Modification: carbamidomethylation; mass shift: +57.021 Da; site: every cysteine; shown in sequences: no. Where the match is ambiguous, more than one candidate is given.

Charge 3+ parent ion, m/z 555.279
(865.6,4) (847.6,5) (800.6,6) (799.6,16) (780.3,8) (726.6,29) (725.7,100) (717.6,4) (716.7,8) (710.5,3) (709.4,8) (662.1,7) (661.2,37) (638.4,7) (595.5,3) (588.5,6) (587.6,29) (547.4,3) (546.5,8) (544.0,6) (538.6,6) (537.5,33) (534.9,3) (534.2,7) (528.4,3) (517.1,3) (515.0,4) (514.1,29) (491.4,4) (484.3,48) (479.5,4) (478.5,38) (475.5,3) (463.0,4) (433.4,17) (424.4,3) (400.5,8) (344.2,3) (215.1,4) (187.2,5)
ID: DVEM[Oxidation]FARPNINSVR (confidence 0.99)
PTMs: oxidation on M4; Molecular formula: C70H114N22O23S; Share of listed intensity explained: 73%; Cleavages seen: 7 of 13; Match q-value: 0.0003; Order not shown by the fragments: D1-V2, P8-I10, N11-R14
Labelled peaks:
187.2	a2
215.1	b2
344.2	b3
400.5	y7^2+
433.4	b7^2+
475.5	y4
478.5	y8^2+
484.3	y12^3+
491.4	b4
514.1	y9^2+
587.6	y10^2+
595.5	b10^2+
638.4	b5
661.2	y11^2+
709.4	b6
710.5	b6 isotope
716.7	y12-H2O^2+
725.7	y12^2+
799.6	y7
800.6	y7 isotope
847.6	b7-H2O
865.6	b7

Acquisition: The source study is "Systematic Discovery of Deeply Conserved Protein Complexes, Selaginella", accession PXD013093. Organism(s): Selaginella moellendorffii. Conditions of this sample: run type: fraction series; material: green tissue; extract: native protein extract, size exclusion chromatography; fraction: SEC fraction 30. The peptides come from proteins digested with trypsin. The instrument used was Orbitrap Fusion Lumos. Expect fragment mass errors of up to 0.5 m/z.